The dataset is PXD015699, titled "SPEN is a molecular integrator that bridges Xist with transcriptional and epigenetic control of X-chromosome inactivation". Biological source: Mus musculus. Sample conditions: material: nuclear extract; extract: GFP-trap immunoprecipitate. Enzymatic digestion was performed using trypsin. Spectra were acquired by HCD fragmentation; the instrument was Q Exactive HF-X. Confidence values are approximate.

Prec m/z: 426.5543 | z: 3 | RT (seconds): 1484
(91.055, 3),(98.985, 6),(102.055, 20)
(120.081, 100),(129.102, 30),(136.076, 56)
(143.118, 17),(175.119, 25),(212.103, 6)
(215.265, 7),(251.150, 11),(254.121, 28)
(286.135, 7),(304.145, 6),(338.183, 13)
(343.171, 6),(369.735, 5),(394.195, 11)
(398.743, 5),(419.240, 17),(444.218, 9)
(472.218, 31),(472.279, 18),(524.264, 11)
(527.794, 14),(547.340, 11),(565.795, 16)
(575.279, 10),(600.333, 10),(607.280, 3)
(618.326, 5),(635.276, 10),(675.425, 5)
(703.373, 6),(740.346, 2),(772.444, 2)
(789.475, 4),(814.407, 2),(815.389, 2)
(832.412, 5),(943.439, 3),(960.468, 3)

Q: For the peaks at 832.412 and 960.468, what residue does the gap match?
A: The residue mass of glutamine (Q) is 128.059, which matches the gap of 128.056.

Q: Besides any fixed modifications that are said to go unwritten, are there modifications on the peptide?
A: No, none to report.

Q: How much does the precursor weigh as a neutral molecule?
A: M = (m/z − 1.00728) × 3 = 1276.641 Da.

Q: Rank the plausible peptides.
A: {"FGIQEKGNQEK": "99%"}

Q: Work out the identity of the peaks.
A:
832.412: y7
960.468: y8
565.795: y10^2
575.279: b5
703.373: b6
129.102: y1-H2O
814.407: y7-H2O
815.389: y7-NH3
943.439: y8-NH3
102.055: immonium E
120.081: immonium F

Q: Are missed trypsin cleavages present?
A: Cleavage did not occur after K6; the total is 1.

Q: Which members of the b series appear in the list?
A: b5 and b6.

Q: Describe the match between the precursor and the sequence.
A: Error in ppm: -0.1 (calculated m/z 426.5543).

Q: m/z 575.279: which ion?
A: You are looking at b5 at m/z 575.279, which corresponds to the first 5 residues (FGIQE), charge 1+.